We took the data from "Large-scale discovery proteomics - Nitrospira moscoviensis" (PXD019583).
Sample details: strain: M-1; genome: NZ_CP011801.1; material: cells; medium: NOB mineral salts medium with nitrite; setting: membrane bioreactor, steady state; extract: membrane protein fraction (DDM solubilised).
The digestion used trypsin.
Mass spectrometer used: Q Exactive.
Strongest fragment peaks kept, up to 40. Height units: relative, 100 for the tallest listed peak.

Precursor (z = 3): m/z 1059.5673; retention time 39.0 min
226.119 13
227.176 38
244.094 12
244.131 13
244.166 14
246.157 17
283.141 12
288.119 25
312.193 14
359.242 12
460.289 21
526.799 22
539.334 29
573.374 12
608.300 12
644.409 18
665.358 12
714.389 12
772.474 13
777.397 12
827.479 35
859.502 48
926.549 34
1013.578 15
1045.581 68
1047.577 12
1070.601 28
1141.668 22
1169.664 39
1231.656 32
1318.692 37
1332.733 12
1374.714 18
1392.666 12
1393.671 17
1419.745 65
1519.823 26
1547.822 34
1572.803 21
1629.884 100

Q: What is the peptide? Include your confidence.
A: QTTRNLIVSGVYSQPITSWWSQALTLAR (prob. 99%)

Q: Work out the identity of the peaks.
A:
| m/z | ion |
|---|---|
| 226.12 | internal-QP |
| 227.18 | internal-LI |
| 244.13 | b4 2+ |
| 246.16 | y2 |
| 312.19 | internal-PIT |
| 359.24 | y3 |
| 460.29 | y4 |
| 526.80 | b10-H2O 2+ |
| 573.37 | y5 |
| 644.41 | y6 |
| 714.39 | b6 |
| 772.47 | y7 |
| 827.48 | b7 |
| 859.50 | y8 |
| 926.55 | b8 |
| 1013.58 | b9 |
| 1045.58 | y9 |
| 1070.60 | b10 |
| 1141.67 | a11 |
| 1169.66 | b11 |
| 1231.66 | y10 |
| 1318.69 | y11 |
| 1332.73 | b12 |
| 1419.75 | b13 |
| 1519.82 | a14 |
| 1547.82 | b14 |
| 1629.88 | y14 |

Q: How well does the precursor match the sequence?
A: That is an error of +0.7 ppm, since the calculated m/z is 1059.5666.

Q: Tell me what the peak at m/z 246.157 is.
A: At m/z 246.157: y2, corresponding to the last 2 residues (AR), charge 1+.